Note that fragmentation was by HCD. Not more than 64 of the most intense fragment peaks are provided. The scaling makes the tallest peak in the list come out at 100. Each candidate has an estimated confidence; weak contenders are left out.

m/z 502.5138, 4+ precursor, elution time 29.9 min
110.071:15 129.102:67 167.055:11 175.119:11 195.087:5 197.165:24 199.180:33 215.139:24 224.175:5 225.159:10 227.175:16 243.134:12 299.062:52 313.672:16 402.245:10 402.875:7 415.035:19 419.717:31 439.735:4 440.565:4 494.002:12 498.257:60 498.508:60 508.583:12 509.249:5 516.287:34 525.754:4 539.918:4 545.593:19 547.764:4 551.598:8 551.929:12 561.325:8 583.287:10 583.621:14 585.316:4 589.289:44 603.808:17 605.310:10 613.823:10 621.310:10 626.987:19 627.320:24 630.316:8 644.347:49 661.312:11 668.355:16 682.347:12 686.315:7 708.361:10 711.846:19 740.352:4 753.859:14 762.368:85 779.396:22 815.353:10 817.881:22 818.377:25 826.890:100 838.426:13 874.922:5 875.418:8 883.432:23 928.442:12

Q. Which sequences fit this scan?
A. KLLETTDRPDGHQNNLR
Estimated confidence: 99%

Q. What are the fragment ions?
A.
m/z 175.119: y1
m/z 402.245: y3
m/z 516.287: y4
m/z 644.347: y5
m/z 838.426: y7
m/z 419.717: y7²⁺
m/z 525.754: y9²⁺
m/z 603.808: y10²⁺
m/z 402.875: y10³⁺
m/z 711.846: y12²⁺
m/z 762.368: y13²⁺
m/z 508.583: y13³⁺
m/z 826.890: y14²⁺
m/z 551.598: y14³⁺
m/z 883.432: y15²⁺
m/z 589.289: y15³⁺
m/z 626.987: y16³⁺
m/z 585.316: b10²⁺
m/z 613.823: b11²⁺
m/z 682.347: b12²⁺
m/z 627.320: y5-NH3
m/z 753.859: y13-NH3²⁺
m/z 817.881: y14-H2O²⁺
m/z 818.377: y14-NH3²⁺
m/z 874.922: y15-NH3²⁺
m/z 224.175: b2-H2O
m/z 225.159: b2-NH3
m/z 605.310: b11-NH3²⁺
m/z 498.257: p-NH3⁴⁺
m/z 195.087: internal-GH
m/z 199.180: internal-LL-CO
m/z 215.139: internal-LE-CO
m/z 227.175: internal-LL
m/z 243.134: internal-LE
m/z 110.071: immonium H
m/z 498.508: p-NH3⁴⁺+i
m/z 551.929: y14³⁺+i
m/z 875.418: y15-NH3²⁺+i

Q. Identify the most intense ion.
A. m/z 826.890 is assigned as y14²⁺, that is, the last 14 residues (ETTDRPDGHQNNLR), charge 2+.

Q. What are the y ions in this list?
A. y1, y3, y4, y5, y7, y9, y10, y12, y13, y14, y15 and y16.

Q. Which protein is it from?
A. Importin subunit beta-1 (KPNB1, Q14974), residues 509 to 525.